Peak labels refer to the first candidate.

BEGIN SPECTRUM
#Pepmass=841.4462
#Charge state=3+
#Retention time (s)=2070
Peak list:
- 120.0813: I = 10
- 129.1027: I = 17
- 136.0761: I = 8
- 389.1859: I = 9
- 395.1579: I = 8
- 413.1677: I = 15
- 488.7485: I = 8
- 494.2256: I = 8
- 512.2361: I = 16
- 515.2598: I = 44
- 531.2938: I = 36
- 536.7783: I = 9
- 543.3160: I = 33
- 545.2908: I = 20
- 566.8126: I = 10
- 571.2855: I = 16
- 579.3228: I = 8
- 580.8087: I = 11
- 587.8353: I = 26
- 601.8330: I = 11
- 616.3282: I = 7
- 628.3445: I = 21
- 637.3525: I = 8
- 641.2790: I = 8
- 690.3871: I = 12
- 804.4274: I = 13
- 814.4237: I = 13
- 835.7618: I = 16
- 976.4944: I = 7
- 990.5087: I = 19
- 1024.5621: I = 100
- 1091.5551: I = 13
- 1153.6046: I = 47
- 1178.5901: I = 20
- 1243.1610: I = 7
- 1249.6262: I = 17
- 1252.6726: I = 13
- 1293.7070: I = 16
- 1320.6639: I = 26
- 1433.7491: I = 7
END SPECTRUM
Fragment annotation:
543.3160	y5
690.3871	y6
804.4274	y7
990.5087	y8
1091.5551	y9
1178.5901	y10
1249.6262	y11
1320.6639	y12
1433.7491	y13
571.2855	b5
976.4944	b8
488.7485	b8^2
545.2908	b9^2
601.8330	b10^2
637.3525	b11^2
129.1027	y1-H2O
536.7783	b9-NH3^2
628.3445	b11-H2O^2
835.7618	prec-NH3^3
120.0813	imm(F)
136.0761	imm(Y)
Proposed peptide: DGRIEKYNIIAASTWNFPAVEK
ID confidence: confident
Modified residues: none
Elemental formula: C115H176N30O34
Theoretical neutral mass: 2521.2965 Da
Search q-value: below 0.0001
From protein: Coenzyme F420 hydrogenase subunit alpha (fruA, Q6LXG9)
Observed mass: 2521.317 Da
Stretches of unproven order: D1-E5, K6-N8, P18-K22
Likely co-fragmented peptide: EAETVEPLWLPGEGR, 2+, precursor 841.93. Ions: y5 515.2598, y7 814.4237, y9 1024.5621, y10 1153.6046, y11 1252.6726

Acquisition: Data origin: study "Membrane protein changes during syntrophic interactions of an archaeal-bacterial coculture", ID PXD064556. The study covers Nitratidesulfovibrio vulgaris str. Hildenborough and Methanococcus maripaludis S2. The digest was prepared with trypsin. Instrument: Orbitrap Exploris 480 (fragmentation by HCD).